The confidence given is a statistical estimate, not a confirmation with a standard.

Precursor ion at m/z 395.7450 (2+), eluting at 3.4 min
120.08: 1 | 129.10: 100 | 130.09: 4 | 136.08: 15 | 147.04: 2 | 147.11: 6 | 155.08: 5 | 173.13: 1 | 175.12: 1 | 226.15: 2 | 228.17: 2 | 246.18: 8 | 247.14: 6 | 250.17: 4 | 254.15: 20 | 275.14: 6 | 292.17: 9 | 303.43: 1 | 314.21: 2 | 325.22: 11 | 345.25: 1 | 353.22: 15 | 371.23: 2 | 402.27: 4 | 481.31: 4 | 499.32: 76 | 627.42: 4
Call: YKPGVVK
Confidence: 99%
Mods: none
Monoisotopic mass: 789.4749 Da
Cleavages seen: 6 of 6
From protein: Tropomodulin-1 (TMOD1, A0A2B4RSN8)
Residues: 167-173
Species: Stylophora pistillata
Order not fixed by the main ion series: none
Ions assigned: 147.11 (y_1) | 246.18 (y_2) | 345.25 (y_3) | 402.27 (y_4) | 499.32 (y_5) | 250.17 (y_5²⁺) | 627.42 (y_6) | 314.21 (y_6²⁺) | 292.17 (b_2) | 129.10 (y_1-H2O) | 130.09 (y_1-NH3) | 228.17 (y_2-H2O) | 275.14 (b_2-NH3) | 155.08 (int. PG) | 226.15 (int. KP) | 254.15 (int. PGV) | 353.22 (int. PGVV) | 136.08 (imm. Y)

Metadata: Sample source (organism): Stylophora pistillata. Recorded for this sample: material: whole body tissue; treatment: seawater pCO2 ~480 ppm (control); time: 62 days; medium: seawater at 28 C; method: Q Exactive HF, label-free. Proteins were subjected to digestion with trypsin. Fragmented by HCD.